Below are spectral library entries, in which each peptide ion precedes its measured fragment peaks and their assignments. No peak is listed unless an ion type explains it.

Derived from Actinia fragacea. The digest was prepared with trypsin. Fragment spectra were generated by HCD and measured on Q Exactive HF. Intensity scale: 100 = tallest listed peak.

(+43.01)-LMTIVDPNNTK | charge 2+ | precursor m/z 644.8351
"104.0535","27" = M immonium
"129.1026","39" = a1
"147.1131","5" = y1
"157.0975","40" = b1
"187.1445","12" = int(TI-CO)
"197.1288","4" = int(TI-H2O)
"212.1037","4" = int(PN)
"215.0853","4" = int(MT-H2O)
"215.1392","8" = int(TI)
"233.0956","5" = int(MT)
"248.1614","3" = y2
"260.1427","4" = a2
"288.1380","23" = b2
"326.1466","5" = int(PNN)
"328.1693","15" = int(MTI-H2O)
"346.1803","5" = int(MTI)
"361.1893","3" = a3
"362.2041","7" = y3
"371.1748","58" = b3-H2O
"389.1857","19" = b3
"427.1936","4" = int(PNNT)
"476.2481","4" = y4
"484.2589","16" = b4-H2O
"555.2902","8" = y5-H2O
"556.2723","14" = y5-NH3
"573.2993","100" = y5
"671.2989","3" = y6-NH3
"688.3248","20" = y6
"787.3950","42" = y7
"900.4794","16" = y8
"1001.5237","17" = y9
"1132.5620","6" = y10
Probability: 90%

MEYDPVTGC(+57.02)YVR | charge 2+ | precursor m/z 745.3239
"102.0550","5" = E immonium
"104.0527","16" = M immonium
"136.0753","18" = Y immonium
"169.1324","10" = int(PV-CO)
"173.1278","29" = int(VT-CO)
"175.1185","10" = y1
"197.1279","10" = int(PV)
"201.1227","13" = int(VT)
"213.0859","6" = int(DP)
"233.0949","32" = a2
"261.0895","53" = b2
"424.1512","5" = b3
"476.2369","17" = y8²⁺
"539.1736","7" = b4
"654.2982","8" = y5
"755.3474","20" = y6
"854.4132","7" = y7
"951.4672","100" = y8
"1066.4963","21" = y9
"1229.5542","17" = y10
Probability: 99%